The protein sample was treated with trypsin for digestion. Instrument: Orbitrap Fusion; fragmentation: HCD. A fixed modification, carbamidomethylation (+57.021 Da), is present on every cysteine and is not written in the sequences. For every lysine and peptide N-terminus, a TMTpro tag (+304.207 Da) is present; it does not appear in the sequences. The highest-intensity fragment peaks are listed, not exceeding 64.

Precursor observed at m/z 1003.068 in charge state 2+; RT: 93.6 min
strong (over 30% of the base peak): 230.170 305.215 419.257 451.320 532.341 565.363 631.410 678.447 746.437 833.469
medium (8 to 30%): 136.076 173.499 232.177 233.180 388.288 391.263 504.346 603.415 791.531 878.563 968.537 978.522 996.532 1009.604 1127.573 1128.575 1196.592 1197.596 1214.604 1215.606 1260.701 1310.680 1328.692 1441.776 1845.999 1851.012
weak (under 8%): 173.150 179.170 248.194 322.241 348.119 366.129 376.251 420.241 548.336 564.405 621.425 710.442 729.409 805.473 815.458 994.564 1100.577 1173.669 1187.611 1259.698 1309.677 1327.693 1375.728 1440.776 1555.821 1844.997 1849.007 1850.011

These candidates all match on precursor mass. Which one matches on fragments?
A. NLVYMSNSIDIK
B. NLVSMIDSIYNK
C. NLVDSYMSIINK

Choice C (NLVDSYMSIINK). Matched b and y ions per candidate: 5 for A, 6 for B and 17 for C.

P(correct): 99%
Peak identities: 136.076: immonium Y, 305.215: tag ion, 348.119: internal-DSY-18, 366.129: internal-DSY, 391.263: a1, 419.257: b1, 451.320: y1, 504.346: a2, 532.341: b2, 548.336: y2-17, 565.363: y2, 603.415: a3, 631.410: b3, 678.447: y3, 729.409: b4-17, 746.437: b4, 791.531: y4, 805.473: a5, 815.458: b5-18, 833.469: b5, 878.563: y5, 968.537: a6, 978.522: b6-18, 996.532: b6, 1009.604: y6, 1127.573: b7, 1196.592: b8-18, 1214.604: b8, 1259.698: y8, 1309.677: b9-18, 1327.693: b9, 1440.776: b10